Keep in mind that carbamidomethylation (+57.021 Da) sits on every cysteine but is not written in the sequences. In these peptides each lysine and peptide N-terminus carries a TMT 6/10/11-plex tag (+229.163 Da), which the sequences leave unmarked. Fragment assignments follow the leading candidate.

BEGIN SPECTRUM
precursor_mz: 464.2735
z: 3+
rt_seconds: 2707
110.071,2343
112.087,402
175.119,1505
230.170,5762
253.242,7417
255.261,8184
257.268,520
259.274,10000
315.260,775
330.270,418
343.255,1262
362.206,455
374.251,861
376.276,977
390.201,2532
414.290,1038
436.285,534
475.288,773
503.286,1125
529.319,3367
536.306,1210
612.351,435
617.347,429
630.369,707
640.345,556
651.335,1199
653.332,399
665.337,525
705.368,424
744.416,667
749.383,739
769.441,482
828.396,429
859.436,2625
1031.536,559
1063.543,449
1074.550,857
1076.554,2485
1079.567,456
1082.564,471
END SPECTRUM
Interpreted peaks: imm. R-17 at 112.087 | y1 at 175.119 | whole tag at 230.170 | a1 at 315.260 | b1 at 343.255 | b2 at 414.290 | b3 at 529.319 | b4-18 at 612.351 | b4 at 630.369 | b5 at 744.416 | b6 at 859.436 | y7-17 at 1031.536
Candidate: LADTNDKR
Assignment confidence: secure
Runners-up: none in contention
Elemental formula: C53[13C]8H105N15[15N]2O19 | Theoretical neutral mass: 1389.7982 Da | Explained intensity: 29% | Bonds covered: 7 of 7 | Protein: Protein phosphatase 1 regulatory subunit 12B (MGAL_10B027054, A0A8B6GLS2) | Location: 996-1003 | Precursor neutral mass: 1389.799 Da | Order not fixed by the main ion series: none

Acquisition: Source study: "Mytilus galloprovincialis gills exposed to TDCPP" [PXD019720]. This sample is of Mytilus galloprovincialis origin. Experimental condition: run type: fraction series; material: gills; mixed conditions: control, solvent control (acetone) and TDCPP 10 µg/L at 7 and 28 days; extract: high pH reversed-phase peptide fraction; fraction: fraction 4. The enzyme used for digestion was trypsin. Note that the instrument was LTQ Orbitrap Elite.